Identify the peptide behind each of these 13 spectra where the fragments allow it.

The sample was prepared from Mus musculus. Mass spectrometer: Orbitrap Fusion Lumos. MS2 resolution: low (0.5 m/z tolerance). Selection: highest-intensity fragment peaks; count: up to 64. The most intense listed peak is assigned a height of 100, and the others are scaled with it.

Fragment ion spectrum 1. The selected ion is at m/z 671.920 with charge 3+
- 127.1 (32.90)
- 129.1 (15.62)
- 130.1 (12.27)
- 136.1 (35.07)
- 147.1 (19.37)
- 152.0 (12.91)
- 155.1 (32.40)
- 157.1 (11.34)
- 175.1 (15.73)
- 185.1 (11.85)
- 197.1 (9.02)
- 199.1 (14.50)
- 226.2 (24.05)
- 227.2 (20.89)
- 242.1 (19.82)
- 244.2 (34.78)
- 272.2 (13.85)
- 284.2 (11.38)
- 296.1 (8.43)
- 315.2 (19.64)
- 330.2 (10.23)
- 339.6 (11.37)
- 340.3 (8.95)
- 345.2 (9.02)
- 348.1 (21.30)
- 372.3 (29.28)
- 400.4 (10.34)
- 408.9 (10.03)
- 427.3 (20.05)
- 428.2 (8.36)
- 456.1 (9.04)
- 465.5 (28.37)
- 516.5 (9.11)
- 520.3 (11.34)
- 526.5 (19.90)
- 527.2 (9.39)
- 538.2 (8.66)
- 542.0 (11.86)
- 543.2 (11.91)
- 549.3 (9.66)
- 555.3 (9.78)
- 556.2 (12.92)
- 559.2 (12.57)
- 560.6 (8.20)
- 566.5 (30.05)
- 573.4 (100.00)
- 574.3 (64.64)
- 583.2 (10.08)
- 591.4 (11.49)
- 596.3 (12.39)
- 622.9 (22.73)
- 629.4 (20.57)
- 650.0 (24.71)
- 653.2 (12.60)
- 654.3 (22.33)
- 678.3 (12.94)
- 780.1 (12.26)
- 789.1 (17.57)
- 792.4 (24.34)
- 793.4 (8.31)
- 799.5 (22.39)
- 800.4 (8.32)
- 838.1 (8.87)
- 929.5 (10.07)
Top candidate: GPSPEGSS[Phospho]SSESS[Phospho]PEHAPK (15%); else GPSPEGSSS[Phospho]SESS[Phospho]PEHAPK (15%); else GPSPEGSSSS[Phospho]ESS[Phospho]PEHAPK (15%); else GPSPEGSSSSES[Phospho]S[Phospho]PEHAPK (10%)
Neutral mass: 2012.738 Da
Peak identities under the best match: [(147.1, "y1"), (244.2, "y2"), (315.2, "y3"), (678.3, "y6"), (155.1, "b2"), (242.1, "b3"), (129.1, "y1-18"), (226.2, "y2-18"), (127.1, "a2")]

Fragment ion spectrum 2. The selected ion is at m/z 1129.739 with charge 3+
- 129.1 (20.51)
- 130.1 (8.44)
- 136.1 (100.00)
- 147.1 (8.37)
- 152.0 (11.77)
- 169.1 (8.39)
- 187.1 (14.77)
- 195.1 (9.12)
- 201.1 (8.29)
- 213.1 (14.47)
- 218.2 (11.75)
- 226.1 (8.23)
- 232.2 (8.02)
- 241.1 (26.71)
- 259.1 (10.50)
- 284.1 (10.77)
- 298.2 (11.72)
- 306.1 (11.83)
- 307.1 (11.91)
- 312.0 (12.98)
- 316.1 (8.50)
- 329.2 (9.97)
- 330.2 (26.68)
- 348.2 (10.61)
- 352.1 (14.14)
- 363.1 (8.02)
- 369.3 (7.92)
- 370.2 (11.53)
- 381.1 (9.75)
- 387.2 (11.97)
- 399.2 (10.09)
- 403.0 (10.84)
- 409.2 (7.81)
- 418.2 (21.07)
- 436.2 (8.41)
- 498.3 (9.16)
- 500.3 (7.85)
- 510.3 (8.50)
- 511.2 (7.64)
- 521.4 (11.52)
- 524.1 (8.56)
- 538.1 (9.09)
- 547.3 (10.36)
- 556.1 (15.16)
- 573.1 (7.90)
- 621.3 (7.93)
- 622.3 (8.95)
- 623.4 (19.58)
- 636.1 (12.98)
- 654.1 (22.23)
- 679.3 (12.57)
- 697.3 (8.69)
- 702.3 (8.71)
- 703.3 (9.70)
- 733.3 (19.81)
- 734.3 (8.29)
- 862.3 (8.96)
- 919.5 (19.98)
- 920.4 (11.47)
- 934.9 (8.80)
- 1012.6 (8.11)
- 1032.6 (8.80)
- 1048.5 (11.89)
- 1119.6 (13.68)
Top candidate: no reliable match
Neutral mass: 3386.195 Da

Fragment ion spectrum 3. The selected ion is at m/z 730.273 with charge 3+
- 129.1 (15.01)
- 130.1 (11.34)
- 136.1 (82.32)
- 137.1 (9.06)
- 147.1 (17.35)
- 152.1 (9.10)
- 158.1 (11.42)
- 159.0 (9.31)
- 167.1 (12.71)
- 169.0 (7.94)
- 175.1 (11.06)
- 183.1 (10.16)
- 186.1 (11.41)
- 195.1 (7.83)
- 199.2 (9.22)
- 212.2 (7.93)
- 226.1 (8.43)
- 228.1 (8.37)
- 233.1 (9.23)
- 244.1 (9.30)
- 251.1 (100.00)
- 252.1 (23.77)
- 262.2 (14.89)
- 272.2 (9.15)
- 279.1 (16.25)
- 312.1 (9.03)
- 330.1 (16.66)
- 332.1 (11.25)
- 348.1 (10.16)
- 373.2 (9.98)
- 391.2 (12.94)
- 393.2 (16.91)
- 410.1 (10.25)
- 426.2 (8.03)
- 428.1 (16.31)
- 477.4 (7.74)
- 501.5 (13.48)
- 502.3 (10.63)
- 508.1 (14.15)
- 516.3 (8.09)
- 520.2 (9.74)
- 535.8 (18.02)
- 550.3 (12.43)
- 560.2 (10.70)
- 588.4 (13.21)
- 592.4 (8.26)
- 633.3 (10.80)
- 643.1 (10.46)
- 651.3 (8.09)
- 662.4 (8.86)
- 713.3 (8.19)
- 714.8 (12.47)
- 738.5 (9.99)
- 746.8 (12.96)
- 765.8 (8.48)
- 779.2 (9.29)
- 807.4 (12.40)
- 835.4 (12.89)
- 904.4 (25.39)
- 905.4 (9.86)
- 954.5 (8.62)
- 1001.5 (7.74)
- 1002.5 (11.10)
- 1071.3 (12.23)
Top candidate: DYNASASTIS[Phospho]PPS[Phospho]SMEEDK (55%); else DYNASASTIS[Phospho]PPSS[Phospho]MEEDK (15%); else DYNAS[Phospho]ASTISPPS[Phospho]SMEEDK (10%); else DYNASAS[Phospho]TISPPS[Phospho]SMEEDK (5%)
Neutral mass: 2187.797 Da
Peak identities under the best match: [(147.1, "y1"), (262.2, "y2"), (391.2, "y3"), (520.2, "y4"), (651.3, "y5"), (550.3, "y9(2+)"), (279.1, "b2"), (393.2, "b3"), (835.4, "b15(2+)"), (129.1, "y1-18"), (244.1, "y2-18"), (633.3, "y5-18"), (807.4, "y7-98"), (904.4, "y8-98"), (1001.5, "y9-98"), (251.1, "a2"), (136.1, "immonium Y")]

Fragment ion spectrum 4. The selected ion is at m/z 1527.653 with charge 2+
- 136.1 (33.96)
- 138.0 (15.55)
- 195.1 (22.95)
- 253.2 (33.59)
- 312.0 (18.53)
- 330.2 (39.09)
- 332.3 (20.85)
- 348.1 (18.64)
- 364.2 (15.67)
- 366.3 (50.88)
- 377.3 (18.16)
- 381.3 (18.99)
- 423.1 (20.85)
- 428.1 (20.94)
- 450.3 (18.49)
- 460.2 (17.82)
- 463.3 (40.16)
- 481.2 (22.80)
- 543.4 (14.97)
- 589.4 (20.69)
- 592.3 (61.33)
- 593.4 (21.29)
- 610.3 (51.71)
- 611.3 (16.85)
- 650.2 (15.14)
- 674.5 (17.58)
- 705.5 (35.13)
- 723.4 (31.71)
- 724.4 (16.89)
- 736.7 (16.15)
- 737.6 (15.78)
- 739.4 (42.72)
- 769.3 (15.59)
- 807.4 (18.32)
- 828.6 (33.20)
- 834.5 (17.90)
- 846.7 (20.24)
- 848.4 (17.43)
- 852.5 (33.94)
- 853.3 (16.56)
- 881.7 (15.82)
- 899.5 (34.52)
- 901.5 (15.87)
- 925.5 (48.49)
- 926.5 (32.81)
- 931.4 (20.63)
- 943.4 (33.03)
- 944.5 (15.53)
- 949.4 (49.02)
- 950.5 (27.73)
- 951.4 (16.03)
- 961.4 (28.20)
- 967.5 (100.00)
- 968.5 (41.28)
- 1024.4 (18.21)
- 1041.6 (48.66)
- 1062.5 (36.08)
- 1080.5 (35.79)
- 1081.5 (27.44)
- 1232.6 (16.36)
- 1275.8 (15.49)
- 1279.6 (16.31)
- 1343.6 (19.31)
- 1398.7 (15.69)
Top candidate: no peptide assigned
Neutral mass: 3053.291 Da

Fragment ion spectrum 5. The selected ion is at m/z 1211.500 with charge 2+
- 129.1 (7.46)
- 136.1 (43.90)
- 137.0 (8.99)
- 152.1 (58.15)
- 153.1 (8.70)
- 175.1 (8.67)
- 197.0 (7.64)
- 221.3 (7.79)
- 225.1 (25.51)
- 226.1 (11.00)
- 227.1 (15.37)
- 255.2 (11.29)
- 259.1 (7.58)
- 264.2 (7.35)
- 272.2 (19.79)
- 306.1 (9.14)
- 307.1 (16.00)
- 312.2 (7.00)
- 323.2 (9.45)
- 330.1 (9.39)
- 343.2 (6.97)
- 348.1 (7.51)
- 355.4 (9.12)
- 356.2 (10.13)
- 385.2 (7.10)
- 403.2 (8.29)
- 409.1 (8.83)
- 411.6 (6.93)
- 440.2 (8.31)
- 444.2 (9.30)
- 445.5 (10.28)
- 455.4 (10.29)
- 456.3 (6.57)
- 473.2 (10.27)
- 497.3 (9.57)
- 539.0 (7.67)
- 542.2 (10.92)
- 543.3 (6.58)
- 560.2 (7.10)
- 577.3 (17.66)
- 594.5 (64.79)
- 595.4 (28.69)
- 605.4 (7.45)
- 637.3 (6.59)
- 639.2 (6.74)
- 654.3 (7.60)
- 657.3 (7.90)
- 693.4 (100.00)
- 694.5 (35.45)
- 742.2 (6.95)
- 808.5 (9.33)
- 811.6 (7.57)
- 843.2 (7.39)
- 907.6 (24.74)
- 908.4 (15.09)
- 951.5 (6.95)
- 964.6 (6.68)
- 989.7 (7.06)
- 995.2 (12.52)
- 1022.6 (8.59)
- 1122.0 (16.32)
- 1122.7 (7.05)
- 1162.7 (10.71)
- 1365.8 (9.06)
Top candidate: unknown
Neutral mass: 2420.985 Da

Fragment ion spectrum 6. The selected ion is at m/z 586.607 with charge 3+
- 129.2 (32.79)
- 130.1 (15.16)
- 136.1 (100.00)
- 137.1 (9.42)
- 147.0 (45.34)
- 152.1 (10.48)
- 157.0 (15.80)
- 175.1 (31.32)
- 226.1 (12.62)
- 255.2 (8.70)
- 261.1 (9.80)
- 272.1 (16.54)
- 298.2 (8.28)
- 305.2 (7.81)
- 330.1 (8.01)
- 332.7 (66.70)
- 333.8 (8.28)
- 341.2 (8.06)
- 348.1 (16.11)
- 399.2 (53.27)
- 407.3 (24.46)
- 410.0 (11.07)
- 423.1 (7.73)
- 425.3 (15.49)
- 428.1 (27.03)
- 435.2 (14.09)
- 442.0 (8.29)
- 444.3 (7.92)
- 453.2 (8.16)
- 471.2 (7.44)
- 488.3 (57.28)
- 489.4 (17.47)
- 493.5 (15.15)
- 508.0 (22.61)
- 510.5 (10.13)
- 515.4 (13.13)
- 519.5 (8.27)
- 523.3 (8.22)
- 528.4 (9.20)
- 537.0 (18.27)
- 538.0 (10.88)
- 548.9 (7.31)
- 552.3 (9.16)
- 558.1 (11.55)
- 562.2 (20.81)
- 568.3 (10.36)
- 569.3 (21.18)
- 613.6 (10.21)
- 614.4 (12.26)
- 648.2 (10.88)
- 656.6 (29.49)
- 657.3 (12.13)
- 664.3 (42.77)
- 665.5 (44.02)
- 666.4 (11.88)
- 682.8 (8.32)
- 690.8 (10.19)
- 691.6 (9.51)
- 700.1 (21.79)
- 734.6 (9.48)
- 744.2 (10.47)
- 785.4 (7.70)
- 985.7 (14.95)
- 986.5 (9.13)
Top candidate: SSSS[Phospho]SQESLNRPLSAK (35%); else SSSSS[Phospho]QESLNRPLSAK (20%); else SSS[Phospho]SSQESLNRPLSAK (15%); else SS[Phospho]SSSQESLNRPLSAK (15%)
Neutral mass: 1756.799 Da
Peak identities under the best match: [(305.2, "y3"), (515.4, "y5"), (785.4, "y7"), (985.7, "y9"), (493.5, "y9(2+)"), (558.1, "y10(2+)"), (665.5, "y12(2+)"), (444.3, "y12(3+)"), (175.1, "b2"), (129.2, "y1-18"), (548.9, "y10-18(2+)"), (700.1, "y13-98(2+)"), (157.0, "b2-18"), (147.0, "y1 or a2"), (986.5, "y9 13C")]

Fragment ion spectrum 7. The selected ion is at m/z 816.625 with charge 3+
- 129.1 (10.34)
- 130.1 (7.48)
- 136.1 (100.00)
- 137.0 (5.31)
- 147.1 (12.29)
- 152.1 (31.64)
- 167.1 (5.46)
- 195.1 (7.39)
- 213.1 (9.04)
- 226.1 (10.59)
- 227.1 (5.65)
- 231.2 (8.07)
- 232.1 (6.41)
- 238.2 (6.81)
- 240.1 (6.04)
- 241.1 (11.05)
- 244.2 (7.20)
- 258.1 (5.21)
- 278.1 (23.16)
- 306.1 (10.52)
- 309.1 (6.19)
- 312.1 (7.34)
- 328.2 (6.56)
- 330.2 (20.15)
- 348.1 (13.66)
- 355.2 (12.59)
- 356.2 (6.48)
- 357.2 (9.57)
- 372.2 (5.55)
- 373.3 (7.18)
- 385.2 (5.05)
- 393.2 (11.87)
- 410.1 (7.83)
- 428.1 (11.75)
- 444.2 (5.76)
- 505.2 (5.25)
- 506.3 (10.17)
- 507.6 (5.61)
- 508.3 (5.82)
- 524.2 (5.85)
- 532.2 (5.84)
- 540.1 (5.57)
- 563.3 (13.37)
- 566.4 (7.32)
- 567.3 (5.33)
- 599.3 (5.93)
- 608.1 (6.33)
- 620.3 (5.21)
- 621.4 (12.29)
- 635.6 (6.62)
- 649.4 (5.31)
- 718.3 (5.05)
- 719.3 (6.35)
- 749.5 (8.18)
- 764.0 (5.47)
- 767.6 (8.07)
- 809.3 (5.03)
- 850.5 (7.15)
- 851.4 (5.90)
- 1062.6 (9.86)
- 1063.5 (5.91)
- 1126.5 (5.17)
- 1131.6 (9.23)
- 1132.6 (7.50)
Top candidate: EENQTGPT[Phospho]TT[Phospho]PS[Phospho]DTQDLDMK (35%); else EENQTGPTT[Phospho]T[Phospho]PS[Phospho]DTQDLDMK (25%); else EENQTGPT[Phospho]T[Phospho]TPS[Phospho]DTQDLDMK (10%); else EENQT[Phospho]GPTTT[Phospho]PS[Phospho]DTQDLDMK (5%)
Neutral mass: 2446.853 Da
Peak identities under the best match: [(147.1, "y1"), (278.1, "y2"), (393.2, "y3"), (506.3, "y4"), (621.4, "y5"), (749.5, "y6"), (850.5, "y7"), (373.3, "b3"), (330.2, "b6(2+)"), (129.1, "y1-18"), (1131.6, "y10-98"), (566.4, "y10-98(2+)"), (241.1, "b2-18"), (355.2, "b3-18"), (231.2, "a2")]

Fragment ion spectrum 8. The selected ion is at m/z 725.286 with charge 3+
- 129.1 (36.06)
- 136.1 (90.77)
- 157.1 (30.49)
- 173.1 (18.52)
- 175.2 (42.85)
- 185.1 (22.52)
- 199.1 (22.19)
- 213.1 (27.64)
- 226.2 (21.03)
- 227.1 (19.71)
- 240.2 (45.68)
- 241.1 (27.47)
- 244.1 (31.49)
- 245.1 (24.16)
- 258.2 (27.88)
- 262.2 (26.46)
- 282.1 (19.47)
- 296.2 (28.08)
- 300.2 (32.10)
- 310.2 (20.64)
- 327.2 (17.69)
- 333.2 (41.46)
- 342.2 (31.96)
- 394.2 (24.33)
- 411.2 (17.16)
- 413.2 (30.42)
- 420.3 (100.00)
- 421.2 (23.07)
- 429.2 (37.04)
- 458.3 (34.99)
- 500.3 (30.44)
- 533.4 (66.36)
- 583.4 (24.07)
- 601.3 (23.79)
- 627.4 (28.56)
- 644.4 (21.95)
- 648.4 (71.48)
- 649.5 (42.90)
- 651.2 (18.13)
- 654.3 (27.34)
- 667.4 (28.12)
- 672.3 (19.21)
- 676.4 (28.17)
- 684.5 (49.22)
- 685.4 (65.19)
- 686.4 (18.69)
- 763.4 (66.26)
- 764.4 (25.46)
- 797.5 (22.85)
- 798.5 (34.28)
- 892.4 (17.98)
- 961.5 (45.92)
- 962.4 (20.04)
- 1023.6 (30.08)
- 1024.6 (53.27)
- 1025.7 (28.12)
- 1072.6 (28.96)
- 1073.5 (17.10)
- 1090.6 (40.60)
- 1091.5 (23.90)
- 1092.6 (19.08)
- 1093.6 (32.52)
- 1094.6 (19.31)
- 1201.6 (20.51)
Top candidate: SPDEATAADQES[Phospho]EDDLSASR (95%)
Cleavages seen: 14 of 19
Neutral mass: 2172.836 Da
Peak identities: [(175.2, "y1"), (262.2, "y2"), (333.2, "y3"), (420.3, "y4"), (533.4, "y5"), (648.4, "y6"), (763.4, "y7"), (892.4, "y8"), (185.1, "b2"), (300.2, "b3"), (429.2, "b4"), (500.3, "b5"), (601.3, "b6"), (672.3, "b7"), (961.5, "y9-98"), (667.4, "y12-98(2+)"), (282.1, "b3-18"), (411.2, "b4-18"), (583.4, "b6-18"), (654.3, "b7-18"), (157.1, "a2 or y1-18"), (421.2, "y4 13C"), (764.4, "y7 13C"), (962.4, "y9-98 13C")]

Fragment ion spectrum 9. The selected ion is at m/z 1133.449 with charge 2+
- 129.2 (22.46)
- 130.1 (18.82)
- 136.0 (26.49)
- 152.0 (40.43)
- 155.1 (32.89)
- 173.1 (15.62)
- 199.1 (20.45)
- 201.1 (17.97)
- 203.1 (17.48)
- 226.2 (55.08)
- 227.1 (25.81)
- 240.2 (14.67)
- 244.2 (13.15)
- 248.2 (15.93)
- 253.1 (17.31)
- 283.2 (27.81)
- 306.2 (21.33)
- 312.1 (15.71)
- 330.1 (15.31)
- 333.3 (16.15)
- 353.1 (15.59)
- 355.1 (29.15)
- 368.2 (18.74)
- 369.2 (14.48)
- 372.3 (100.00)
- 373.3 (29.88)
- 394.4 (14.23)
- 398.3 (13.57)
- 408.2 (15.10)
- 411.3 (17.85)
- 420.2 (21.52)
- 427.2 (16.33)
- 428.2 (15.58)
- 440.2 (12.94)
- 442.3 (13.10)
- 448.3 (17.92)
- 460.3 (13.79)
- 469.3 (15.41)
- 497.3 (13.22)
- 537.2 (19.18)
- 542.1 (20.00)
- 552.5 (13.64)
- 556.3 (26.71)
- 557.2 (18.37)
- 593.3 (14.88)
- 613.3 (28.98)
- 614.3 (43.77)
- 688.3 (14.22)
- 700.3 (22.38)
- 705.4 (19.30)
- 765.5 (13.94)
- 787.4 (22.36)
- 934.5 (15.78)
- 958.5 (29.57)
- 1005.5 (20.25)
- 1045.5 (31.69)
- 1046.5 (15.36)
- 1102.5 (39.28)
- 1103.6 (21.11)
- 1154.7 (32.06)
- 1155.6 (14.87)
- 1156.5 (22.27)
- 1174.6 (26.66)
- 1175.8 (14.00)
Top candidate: LSVS[Phospho]S[Phospho]NDTQESGNSSGPSPGAK (50%); else LSVS[Phospho]SNDT[Phospho]QESGNSSGPSPGAK (20%); else LS[Phospho]VSS[Phospho]NDTQESGNSSGPSPGAK (10%); else LSVSS[Phospho]NDT[Phospho]QESGNSSGPSPGAK (10%)
Neutral mass: 2264.883 Da
Peak identities under the best match: [(372.3, "y4"), (556.3, "y6"), (613.3, "y7"), (700.3, "y8"), (787.4, "y9"), (958.5, "y11"), (1045.5, "y12"), (1174.6, "y13"), (201.1, "b2"), (129.2, "y1-18"), (442.3, "y5-17"), (1156.5, "y13-18"), (173.1, "a2"), (373.3, "y4 13C"), (1046.5, "y12 13C")]

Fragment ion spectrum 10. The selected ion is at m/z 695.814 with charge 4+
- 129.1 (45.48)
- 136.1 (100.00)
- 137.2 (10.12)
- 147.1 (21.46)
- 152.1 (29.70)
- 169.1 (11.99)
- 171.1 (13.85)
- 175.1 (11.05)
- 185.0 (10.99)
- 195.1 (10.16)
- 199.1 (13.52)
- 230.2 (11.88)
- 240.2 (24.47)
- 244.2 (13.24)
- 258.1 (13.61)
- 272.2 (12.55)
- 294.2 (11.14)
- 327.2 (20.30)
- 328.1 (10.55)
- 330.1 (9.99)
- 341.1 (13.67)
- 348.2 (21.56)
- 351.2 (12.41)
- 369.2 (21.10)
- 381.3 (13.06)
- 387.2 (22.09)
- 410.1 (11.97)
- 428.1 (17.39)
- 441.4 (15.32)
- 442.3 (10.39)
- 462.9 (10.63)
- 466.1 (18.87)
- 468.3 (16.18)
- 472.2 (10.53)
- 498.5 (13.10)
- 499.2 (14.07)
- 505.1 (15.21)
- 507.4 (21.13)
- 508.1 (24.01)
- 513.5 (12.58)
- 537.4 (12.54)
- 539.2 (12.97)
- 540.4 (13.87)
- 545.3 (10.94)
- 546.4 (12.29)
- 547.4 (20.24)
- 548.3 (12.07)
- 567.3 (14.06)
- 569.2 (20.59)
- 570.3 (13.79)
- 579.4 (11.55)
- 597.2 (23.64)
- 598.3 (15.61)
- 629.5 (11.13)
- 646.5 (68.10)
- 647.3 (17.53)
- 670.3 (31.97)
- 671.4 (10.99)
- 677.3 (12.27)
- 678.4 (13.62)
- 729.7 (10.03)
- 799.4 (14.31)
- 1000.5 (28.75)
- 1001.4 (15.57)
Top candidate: no peptide assigned
Neutral mass: 2779.227 Da

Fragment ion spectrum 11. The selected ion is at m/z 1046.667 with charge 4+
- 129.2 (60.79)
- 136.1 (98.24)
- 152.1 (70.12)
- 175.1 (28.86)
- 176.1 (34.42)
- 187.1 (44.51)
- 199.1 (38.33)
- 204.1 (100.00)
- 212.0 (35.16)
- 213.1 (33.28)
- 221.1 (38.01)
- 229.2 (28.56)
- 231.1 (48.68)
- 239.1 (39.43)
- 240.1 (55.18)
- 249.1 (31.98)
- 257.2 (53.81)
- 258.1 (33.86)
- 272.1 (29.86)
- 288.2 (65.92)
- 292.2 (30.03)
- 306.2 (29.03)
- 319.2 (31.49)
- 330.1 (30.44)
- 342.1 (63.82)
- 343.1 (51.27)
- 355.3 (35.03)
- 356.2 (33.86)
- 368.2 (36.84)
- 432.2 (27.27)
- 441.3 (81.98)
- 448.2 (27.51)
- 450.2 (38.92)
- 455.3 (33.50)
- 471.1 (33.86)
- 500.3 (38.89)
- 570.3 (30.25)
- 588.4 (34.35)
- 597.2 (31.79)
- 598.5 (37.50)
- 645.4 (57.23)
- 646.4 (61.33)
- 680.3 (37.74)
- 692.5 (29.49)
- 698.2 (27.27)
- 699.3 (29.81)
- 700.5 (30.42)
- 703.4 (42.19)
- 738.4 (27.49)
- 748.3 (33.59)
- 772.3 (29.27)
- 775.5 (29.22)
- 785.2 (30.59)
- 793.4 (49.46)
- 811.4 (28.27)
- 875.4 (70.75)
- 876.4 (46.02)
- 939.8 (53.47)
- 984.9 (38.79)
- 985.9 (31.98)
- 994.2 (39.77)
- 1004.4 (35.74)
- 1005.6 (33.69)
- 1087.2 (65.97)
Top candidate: no peptide assigned
Neutral mass: 4182.639 Da

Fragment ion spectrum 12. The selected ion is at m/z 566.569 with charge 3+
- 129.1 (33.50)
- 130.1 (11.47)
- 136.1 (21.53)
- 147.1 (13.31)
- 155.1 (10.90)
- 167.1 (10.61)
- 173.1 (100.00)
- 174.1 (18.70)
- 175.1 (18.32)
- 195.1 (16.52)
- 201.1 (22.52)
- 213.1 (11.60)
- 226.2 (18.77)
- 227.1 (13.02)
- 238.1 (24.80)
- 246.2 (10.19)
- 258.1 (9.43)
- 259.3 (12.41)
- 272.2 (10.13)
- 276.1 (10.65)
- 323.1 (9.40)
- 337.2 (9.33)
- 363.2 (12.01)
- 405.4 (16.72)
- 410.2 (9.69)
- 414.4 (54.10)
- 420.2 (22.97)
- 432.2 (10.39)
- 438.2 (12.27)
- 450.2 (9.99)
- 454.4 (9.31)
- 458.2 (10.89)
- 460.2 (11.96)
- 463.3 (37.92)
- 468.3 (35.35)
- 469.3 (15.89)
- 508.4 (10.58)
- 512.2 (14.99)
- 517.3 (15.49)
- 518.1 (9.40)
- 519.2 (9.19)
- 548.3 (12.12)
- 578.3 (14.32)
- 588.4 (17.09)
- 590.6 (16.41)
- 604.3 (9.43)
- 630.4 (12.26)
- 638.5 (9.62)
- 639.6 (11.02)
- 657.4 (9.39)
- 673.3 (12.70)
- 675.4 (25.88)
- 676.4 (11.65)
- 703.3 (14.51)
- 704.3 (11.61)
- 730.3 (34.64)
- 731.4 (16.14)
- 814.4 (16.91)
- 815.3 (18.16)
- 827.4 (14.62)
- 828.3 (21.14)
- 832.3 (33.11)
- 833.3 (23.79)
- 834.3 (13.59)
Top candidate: KPPPPASPGS[Phospho]S[Phospho]DSSAR (85%); else KPPPPASPGS[Phospho]SDS[Phospho]SAR (5%)
Cleavages seen: 7 of 15
Neutral mass: 1696.685 Da
Peak identities under the best match: [(175.1, "y1"), (246.2, "y2"), (512.2, "y9(2+)"), (226.2, "b2"), (323.1, "b3"), (517.3, "b5"), (588.4, "b6"), (675.4, "b7"), (604.3, "y6-98"), (657.4, "b7-18"), (420.2, "y4 or b4"), (463.3, "y9-98(2+) or y8(2+)"), (676.4, "b7 13C")]

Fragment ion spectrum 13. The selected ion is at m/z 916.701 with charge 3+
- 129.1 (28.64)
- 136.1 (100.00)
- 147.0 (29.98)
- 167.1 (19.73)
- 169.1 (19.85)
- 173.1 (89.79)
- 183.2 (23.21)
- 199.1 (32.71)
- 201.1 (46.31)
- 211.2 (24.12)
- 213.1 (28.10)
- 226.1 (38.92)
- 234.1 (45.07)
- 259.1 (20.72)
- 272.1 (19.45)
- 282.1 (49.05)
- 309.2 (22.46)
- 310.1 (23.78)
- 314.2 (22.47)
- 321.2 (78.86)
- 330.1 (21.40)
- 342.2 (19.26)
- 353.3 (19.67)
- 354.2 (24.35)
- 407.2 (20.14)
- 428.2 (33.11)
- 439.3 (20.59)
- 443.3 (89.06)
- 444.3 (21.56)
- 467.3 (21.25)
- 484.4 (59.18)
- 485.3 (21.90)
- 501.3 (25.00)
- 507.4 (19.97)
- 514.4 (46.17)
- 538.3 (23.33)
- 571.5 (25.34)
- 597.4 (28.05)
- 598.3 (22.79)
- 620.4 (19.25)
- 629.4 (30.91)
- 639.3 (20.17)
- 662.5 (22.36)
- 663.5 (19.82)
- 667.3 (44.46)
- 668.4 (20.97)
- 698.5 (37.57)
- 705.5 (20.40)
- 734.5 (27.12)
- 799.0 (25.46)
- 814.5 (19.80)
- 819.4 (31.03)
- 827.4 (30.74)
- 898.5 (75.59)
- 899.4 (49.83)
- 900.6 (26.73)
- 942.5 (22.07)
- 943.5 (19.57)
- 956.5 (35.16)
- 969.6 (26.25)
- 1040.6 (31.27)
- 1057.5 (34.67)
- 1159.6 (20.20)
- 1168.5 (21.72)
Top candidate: SLLSHEFQDET[Phospho]DT[Phospho]EEETLYSSK (99%)
Cleavages seen: 15 of 21
Neutral mass: 2747.081 Da
Peak identities: [(147.0, "y1"), (234.1, "y2"), (321.2, "y3"), (484.4, "y4"), (597.4, "y5"), (698.5, "y6"), (827.4, "y7"), (956.5, "y8"), (201.1, "b2"), (314.2, "b3"), (538.3, "b5"), (667.3, "b6"), (814.5, "b7"), (942.5, "b8"), (1057.5, "b9"), (129.1, "y1-18"), (467.3, "y4-17"), (183.2, "b2-18"), (173.1, "a2"), (1168.5, "y10-98 or b10-18"), (136.1, "immonium Y"), (485.3, "y4 13C"), (668.4, "b6 13C")]